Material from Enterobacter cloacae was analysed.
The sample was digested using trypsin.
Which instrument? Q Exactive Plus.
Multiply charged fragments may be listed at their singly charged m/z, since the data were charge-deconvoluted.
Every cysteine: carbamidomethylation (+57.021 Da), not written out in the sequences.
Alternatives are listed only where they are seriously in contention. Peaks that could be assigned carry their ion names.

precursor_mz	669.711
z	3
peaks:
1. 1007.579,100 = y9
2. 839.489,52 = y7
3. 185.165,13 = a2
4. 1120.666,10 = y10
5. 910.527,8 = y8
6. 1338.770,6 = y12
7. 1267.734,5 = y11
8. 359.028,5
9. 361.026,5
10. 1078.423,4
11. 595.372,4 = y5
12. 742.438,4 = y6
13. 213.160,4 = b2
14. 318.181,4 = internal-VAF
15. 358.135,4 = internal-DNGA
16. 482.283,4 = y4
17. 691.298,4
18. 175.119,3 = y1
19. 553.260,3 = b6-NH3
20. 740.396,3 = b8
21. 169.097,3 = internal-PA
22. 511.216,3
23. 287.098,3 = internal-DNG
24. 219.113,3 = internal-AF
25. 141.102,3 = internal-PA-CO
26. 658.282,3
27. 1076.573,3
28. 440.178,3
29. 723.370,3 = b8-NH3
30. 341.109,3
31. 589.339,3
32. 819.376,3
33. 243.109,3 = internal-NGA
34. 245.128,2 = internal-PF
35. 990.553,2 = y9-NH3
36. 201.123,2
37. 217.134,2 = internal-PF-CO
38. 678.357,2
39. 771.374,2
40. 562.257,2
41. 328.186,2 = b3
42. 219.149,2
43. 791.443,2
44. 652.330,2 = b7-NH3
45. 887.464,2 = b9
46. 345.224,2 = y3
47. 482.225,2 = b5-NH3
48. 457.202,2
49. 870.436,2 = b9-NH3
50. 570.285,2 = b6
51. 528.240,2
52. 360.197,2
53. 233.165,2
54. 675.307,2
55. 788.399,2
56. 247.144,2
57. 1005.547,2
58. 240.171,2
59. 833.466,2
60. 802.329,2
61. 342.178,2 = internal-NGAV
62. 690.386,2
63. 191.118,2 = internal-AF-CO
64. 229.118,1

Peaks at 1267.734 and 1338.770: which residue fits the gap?
Delta = 71.036; match: alanine (A) (residue mass 71.037).

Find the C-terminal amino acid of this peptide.
Arginine [R].

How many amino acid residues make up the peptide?
19 residues long.

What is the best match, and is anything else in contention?
LVDNGAVAFIPAPFLHAVR (prob. 0.99)

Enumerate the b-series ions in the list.
b2, b3, b6, b8 and b9.